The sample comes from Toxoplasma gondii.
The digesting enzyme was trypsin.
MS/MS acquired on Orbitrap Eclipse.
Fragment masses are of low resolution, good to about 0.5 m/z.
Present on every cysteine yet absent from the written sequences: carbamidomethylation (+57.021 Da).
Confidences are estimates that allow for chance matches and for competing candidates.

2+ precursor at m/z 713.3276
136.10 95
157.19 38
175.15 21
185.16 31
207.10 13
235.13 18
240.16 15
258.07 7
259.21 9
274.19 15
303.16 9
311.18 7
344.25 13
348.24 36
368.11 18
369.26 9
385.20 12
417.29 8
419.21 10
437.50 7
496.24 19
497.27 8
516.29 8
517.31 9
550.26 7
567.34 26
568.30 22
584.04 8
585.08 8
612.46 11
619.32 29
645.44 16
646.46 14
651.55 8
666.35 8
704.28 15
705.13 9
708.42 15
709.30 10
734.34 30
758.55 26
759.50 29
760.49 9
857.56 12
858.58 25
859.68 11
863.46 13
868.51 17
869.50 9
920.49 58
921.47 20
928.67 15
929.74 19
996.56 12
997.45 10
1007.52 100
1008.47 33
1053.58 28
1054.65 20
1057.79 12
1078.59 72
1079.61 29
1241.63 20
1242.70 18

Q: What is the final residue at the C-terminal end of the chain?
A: Arginine (R)

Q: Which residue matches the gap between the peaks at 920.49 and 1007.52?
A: Taking the difference yields 87.03, in agreement with serine (S), residue mass 87.03.

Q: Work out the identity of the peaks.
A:
- y9, 1007.52
- immonium Y, 136.10
- y10, 1078.59
- y8, 920.49
- a2, 157.19
- b3, 348.24
- y9 isotope, 1008.47
- b2, 185.16
- y6, 734.34
- y5, 619.32
- y10 isotope, 1079.61
- y1, 175.15
- y8 isotope, 921.47
- y11, 1241.63
- y11 isotope, 1242.70
- y2, 274.19
- p-H2O(2+), 704.28
- y7, 863.46
- b4, 419.21

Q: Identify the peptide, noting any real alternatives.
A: ALYASGEDSEEVR (secure, 99%)